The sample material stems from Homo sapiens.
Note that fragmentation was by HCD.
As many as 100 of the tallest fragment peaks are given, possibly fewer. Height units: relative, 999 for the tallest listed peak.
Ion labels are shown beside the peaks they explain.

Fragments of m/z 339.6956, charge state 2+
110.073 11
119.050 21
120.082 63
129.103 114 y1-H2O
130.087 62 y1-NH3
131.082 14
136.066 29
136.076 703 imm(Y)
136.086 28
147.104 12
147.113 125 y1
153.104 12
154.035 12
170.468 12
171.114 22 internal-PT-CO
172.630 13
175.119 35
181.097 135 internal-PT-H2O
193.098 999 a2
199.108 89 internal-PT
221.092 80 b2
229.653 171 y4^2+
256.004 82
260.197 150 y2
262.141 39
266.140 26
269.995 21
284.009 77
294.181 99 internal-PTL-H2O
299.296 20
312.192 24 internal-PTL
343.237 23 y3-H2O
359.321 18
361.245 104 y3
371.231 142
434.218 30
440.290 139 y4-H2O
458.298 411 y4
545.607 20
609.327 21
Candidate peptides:
- GYPTLK: 45%
- GYPTIK: 45%